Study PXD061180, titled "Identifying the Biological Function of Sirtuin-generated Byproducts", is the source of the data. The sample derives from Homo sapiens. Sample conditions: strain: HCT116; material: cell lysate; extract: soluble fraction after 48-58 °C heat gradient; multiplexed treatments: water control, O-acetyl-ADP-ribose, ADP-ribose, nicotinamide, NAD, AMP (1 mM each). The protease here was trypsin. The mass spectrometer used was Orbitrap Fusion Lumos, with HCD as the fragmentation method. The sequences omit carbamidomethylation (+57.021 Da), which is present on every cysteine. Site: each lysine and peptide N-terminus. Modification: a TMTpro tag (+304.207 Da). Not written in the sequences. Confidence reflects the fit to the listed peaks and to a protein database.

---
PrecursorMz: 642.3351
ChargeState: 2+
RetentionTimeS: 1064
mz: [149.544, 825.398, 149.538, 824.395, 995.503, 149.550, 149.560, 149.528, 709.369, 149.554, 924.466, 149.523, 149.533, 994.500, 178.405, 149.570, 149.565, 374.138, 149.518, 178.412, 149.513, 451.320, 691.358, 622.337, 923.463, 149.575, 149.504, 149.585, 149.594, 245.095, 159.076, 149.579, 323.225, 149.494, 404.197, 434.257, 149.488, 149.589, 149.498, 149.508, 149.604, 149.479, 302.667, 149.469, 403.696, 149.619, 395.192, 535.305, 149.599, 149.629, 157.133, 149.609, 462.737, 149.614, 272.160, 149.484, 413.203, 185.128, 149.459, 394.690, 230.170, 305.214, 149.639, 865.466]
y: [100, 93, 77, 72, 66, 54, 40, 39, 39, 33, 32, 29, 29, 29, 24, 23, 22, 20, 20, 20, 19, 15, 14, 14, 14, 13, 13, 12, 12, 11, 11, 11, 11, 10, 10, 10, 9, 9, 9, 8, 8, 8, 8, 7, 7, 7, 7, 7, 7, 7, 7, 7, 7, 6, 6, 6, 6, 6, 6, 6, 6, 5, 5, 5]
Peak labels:
434.257,b1 +E
535.305,b2 +T
622.337,b3 +S
709.369,b4 +S
824.395,b5 +D
923.463,b6 +V
994.500,b7 +A
159.076,y2-H2O
272.160,y3-H2O
691.358,b4-H2O
305.214,tag ion
Candidate sequences:
1. ETSSDVALAS: 99%
Molecular formula: C47[13C]7H91N11[15N]2O22
Bonds covered: 7 of 9
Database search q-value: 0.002
From protein: DNA fragmentation factor subunit alpha (DFFA, O00273)
Protein positions: 230-239
Taxon: Homo sapiens
Measured neutral mass: 1282.656 Da
Specificity: one end was not made by the enzyme
Order taken from the database: L8-S10